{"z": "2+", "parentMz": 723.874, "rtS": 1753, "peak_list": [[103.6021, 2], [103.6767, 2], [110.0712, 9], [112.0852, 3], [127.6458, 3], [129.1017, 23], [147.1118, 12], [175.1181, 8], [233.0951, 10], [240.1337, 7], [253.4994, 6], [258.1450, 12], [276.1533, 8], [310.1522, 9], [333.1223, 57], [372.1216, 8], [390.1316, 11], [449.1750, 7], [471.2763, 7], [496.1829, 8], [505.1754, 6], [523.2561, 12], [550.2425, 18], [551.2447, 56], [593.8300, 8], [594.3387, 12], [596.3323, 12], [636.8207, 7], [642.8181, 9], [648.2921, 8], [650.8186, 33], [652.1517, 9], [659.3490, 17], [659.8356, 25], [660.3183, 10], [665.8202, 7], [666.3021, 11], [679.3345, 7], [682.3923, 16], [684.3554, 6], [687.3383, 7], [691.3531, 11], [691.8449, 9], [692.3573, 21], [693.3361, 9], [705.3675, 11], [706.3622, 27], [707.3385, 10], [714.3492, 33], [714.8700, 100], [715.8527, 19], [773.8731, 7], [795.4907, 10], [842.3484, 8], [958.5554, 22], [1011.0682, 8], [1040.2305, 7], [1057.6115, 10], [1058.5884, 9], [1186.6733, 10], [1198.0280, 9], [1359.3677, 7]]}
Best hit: EMEVYIRHLEK (prob. 99%)
Modifications: none
Chemical formula: C64H103N17O19S
Matched intensity: 37%
Precursor neutral mass: 1445.733 Da
Order not fixed by the main ion series: R7-L9
Fragment matches: y1 +K = 147.1118; y2 +E = 276.1533; y5 +RHL = 682.3923; y6 +I = 795.4907; y7 +Y = 958.5554; y8 +V = 1057.6115; y9 +E = 1186.6733; y9(2+) = 593.8300; y10(2+) +M = 659.3490; b3 +EME = 390.1316; b10(2+) = 650.8186; y1-18 = 129.1017; y2-18 = 258.1450; b3-18 = 372.1216; a2 = 233.0951; precursor-18(2+) = 714.8700; imm H = 110.0712; imm R-17 = 112.0852

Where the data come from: Experimental condition: run type: standard. Precursors were fragmented using HCD. No biological sample was used; the peptides were synthesised.